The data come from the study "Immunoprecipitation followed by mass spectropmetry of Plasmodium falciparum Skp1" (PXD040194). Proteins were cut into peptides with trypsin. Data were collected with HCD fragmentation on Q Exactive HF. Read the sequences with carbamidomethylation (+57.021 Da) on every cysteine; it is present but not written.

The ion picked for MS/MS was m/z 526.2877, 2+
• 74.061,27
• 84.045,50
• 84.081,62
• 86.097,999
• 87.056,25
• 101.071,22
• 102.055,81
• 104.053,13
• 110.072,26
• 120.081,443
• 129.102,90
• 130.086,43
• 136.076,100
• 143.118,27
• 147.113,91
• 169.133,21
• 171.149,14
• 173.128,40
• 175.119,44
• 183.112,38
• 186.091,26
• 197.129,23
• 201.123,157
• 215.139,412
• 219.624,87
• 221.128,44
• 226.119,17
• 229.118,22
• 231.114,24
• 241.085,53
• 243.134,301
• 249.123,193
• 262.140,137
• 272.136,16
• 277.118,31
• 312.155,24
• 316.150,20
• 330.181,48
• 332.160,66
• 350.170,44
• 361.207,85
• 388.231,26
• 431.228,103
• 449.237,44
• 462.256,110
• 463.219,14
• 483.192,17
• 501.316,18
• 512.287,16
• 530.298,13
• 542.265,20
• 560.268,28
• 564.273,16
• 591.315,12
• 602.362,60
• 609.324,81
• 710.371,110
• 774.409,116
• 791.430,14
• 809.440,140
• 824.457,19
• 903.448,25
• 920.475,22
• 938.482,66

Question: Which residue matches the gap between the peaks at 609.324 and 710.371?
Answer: Peak-to-peak difference 101.047; matches threonine (T), residue mass 101.048.

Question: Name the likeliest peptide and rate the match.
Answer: IEVTFTVDK
Confidence in the match: confident, 99%

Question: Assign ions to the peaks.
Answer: 74.06 T immonium; 84.05 E-H2O immonium; 84.08 K-NH3 immonium; 86.10 L/I immonium; 102.06 E immonium; 120.08 F immonium; 129.10 y1-H2O; 130.09 y1-NH3; 147.11 y1; 173.13 int(VT-CO); 183.11 int(VT-H2O); 201.12 int(VT); 215.14 a2; 221.13 int(TF-CO); 229.12 int(EV); 231.11 int(TF-H2O); 243.13 b2; 249.12 int(TF); 262.14 y2; 316.15 int(TVD); 332.16 int(TFT-H2O); 350.17 int(TFT); 361.21 y3; 449.24 int(VTFT); 462.26 y4; 463.22 int(FTVD); 591.32 y5-H2O; 609.32 y5; 710.37 y6; 791.43 y7-H2O; 809.44 y7; 920.48 y8-H2O; 938.48 y8

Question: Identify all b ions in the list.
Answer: b2.

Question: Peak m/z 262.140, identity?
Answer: That's y2 at m/z 262.140, in other words the last 2 residues (DK), charge 1+.

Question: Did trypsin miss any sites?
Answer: Zero.

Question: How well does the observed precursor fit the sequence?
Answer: Error in ppm: +1.1 (calculated m/z 526.2871).